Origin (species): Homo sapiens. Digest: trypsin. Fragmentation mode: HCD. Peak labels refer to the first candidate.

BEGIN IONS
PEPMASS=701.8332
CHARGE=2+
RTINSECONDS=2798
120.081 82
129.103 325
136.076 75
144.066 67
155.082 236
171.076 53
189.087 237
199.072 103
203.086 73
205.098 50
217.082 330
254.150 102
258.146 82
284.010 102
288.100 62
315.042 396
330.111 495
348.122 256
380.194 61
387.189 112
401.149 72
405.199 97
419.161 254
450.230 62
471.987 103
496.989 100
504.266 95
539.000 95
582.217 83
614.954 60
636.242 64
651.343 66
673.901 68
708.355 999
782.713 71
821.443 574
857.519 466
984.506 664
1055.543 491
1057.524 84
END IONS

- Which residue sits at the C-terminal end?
  It is lysine (K).

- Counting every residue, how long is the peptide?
  12 amino acid residues.

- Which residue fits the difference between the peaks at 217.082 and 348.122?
  The step is 131.040; methionine (M) has residue mass 131.040 and matches it.

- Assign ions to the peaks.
  y6 (708.355) | y8 (984.506) | y7 (821.443) | b3-H2O (330.111) | y9 (1055.543) | b2 (217.082) | y1-H2O (129.103) | b3 (348.122) | b4 (419.161) | a2 (189.087) | y3-H2O (387.189) | b2-H2O (199.072) | y3 (405.199) | y4 (504.266) | b5 (582.217) | Imm-F (120.081) | y2-H2O (258.146) | Imm-Y (136.076) | int(MA) (203.086) | b4-H2O (401.149) | y5 (651.343) | int(GF) (205.098)

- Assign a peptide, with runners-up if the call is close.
  1. N[+0.9840]TMAYIGFVEEK (confidence 99%)

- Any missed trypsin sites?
  None.

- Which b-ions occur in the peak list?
  b2, b3, b4 and b5.

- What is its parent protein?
  PDZ and LIM domain protein 5 (PDLIM5, Q96HC4), residues 451 to 462.